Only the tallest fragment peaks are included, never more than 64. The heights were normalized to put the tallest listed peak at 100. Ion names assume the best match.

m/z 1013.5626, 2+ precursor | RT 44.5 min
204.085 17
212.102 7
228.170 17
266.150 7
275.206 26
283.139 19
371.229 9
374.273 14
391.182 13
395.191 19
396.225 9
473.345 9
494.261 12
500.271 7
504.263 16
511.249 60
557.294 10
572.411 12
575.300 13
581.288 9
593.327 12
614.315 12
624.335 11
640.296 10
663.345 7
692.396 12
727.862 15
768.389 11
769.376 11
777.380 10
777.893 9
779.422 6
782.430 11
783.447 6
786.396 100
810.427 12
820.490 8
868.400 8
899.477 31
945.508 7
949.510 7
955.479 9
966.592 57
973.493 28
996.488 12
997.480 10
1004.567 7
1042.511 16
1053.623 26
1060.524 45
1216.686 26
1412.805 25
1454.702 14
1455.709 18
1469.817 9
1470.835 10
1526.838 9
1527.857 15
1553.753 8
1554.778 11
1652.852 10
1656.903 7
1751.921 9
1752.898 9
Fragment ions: {"275.206": "y2+ +KK", "374.273": "y3+ +V", "473.345": "y4+ +V", "572.411": "y5+ +V", "966.592": "y9+", "1053.623": "y10+ +S", "1216.686": "y11+ +Y", "1412.805": "y13+ +PV", "1469.817": "y14+ +G", "1526.838": "y15+ +G", "949.510": "y18++ +LEE", "371.229": "b3+ +KLE", "500.271": "b4+ +E", "557.294": "b5+ +G", "614.315": "b6+ +G", "810.427": "b8+ +PV", "973.493": "b9+ +Y", "1060.524": "b10+ +S", "663.345": "b13++ +PPA", "1454.702": "b14+ +E", "727.862": "b14++", "1553.753": "b15+ +V", "777.380": "b15++", "1652.852": "b16+ +V", "1751.921": "b17+ +V", "955.479": "b9-H2O+", "1042.511": "b10-H2O+", "768.389": "b15-H2O++", "782.430": "a8+", "1004.567": "precursor-H2O++", "212.102": "internal GGP", "228.170": "internal VK", "266.150": "internal PPA", "395.191": "internal PPAE", "494.261": "internal PPAEV", "593.327": "internal PPAEVV", "1455.709": "b14+ iso1"}
Likeliest peptide: KLEEGGPVYSPPAEVVVKK
Confidence: 0.99
Modifications: none
Mass error: -2.0 ppm
Matched intensity: 56%
Backbone bonds with an ion: 13 of 18
Source protein: Mitochondrial proton/calcium exchanger protein (LETM1, O95202)
Location: 133-151
Taxon: Homo sapiens
Measured neutral mass: 2025.111 Da
Order not shown by the fragments: L2-E3, P7-V8, P11-A13

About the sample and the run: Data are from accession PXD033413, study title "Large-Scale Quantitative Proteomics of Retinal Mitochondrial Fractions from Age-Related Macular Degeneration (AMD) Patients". Organism of origin: Homo sapiens. Recorded for this sample: material: retinal pigment epithelium, organelle-enriched fraction; clinical group: early AMD (Minnesota Grading System stage 2). The protease here was trypsin. Mass spectrometer used: Orbitrap Fusion Lumos.